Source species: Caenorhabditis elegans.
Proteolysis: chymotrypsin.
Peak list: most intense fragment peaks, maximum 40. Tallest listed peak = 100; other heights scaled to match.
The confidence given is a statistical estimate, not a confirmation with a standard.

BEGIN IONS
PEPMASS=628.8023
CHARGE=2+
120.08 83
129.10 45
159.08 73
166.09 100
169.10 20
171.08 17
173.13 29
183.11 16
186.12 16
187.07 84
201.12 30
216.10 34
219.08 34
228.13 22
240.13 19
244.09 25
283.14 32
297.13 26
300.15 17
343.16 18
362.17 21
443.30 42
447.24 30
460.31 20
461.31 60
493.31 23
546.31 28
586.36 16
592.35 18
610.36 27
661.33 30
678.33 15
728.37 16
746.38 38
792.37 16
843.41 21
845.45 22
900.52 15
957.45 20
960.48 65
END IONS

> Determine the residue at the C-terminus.
It is phenylalanine (F).

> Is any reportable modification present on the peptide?
The answer is no.

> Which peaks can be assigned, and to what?
120.08  immonium F
159.08  a2
166.09  y1
186.12  int(GK)
187.07  b2
228.13  int(LN)
297.13  y2
300.15  b3
362.17  int(FVD)
447.24  int(NGKF)
728.37  b7-H2O
746.38  b7
843.41  y7
845.45  b8
957.45  y8
960.48  b9

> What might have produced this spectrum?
{"DALNGKFVDMF": 0.99}

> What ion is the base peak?
The peak at m/z 166.09 is y1: the last residue (F), charge 1+.

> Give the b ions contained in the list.
b2, b3, b7, b8 and b9.